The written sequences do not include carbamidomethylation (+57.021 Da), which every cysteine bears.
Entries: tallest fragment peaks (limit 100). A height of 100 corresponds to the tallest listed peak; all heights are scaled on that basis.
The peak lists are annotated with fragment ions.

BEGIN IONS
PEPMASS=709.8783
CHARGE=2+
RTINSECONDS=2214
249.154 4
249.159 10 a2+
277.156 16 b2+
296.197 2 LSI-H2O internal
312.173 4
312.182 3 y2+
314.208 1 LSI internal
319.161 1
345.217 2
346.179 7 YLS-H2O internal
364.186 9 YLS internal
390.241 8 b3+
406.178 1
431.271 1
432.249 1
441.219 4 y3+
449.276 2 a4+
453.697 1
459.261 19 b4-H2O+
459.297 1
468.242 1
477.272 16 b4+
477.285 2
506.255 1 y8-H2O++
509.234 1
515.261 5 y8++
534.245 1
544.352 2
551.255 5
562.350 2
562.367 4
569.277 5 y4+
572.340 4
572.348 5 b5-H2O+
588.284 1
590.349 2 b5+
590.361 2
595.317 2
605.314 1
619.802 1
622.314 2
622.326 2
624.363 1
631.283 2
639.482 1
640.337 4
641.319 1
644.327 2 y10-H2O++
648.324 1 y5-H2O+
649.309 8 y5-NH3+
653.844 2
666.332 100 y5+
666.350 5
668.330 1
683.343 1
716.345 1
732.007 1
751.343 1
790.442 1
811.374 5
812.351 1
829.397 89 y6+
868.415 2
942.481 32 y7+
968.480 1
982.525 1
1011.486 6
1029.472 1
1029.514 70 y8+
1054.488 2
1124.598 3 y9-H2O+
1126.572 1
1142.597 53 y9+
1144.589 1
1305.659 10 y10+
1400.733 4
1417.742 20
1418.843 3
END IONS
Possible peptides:
* IYLSIYPQEHR - very high
Modifications: none
Backbone bonds with an ion: 9 of 10
Protein's organism: Chryseobacterium nematophagum

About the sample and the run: Taxonomy: Chryseobacterium nematophagum. Conditions of this sample: material: culture supernatant (secreted proteins); time: overnight culture; extract: TCA precipitation. Enzyme used for proteolysis: trypsin. The data come from timsTOF HT.